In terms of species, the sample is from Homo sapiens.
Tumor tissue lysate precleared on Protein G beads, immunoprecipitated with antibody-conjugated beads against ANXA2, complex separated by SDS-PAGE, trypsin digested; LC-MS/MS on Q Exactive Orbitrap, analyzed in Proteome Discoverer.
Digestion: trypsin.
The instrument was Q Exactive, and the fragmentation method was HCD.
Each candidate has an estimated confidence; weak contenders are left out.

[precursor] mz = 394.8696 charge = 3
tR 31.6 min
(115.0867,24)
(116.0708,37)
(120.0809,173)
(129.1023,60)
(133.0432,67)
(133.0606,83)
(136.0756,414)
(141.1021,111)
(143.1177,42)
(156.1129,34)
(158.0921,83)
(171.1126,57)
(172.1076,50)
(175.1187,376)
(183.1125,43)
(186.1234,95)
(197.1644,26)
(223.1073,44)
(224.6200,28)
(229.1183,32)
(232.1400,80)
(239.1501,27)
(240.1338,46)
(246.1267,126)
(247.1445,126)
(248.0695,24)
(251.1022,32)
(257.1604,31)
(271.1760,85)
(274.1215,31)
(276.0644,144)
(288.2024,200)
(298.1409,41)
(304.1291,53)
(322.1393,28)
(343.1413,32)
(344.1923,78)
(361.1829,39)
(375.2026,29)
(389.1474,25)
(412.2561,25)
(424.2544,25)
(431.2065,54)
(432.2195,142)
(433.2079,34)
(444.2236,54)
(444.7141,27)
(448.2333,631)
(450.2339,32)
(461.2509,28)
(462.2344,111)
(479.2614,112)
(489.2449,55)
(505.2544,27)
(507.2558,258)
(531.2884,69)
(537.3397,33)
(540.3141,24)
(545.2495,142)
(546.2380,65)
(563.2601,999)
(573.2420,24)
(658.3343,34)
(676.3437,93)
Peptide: (cam)-KASYLDC(cam)IR (prob. 85%)
PTMs: carbamidomethylation on the N-terminus and carbamidomethylation on C7
Monoisotopic mass: 1181.5863 Da
Backbone bonds with an ion: 8 of 8
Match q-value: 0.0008
Protein's organism: Homo sapiens
Observed mass: 1181.587 Da
Labelled peaks:
120.08 → b2-H2O^2
133.04 → Imm-C(cam)
136.08 → Imm-Y
158.09 → y1-NH3
175.12 → y1
186.12 → b1
223.11 → internal SY-CO
224.62 → y3^2
229.12 → internal LD
239.15 → b2-H2O
240.13 → b2-NH3
246.13 → internal C(cam)I-CO
248.07 → internal DC(cam)-CO
251.10 → internal SY
257.16 → b2
271.18 → y2-NH3
274.12 → internal C(cam)I
276.06 → internal DC(cam)
288.20 → y2
304.13 → internal ASY-H2O
322.14 → internal ASY
344.19 → b3
389.15 → internal LDC(cam)
431.21 → y3-NH3
448.23 → y3
479.26 → a4
489.24 → b4-H2O
507.26 → b4
545.25 → y4-H2O
546.24 → y4-NH3
563.26 → y4
658.33 → y5-H2O
676.34 → y5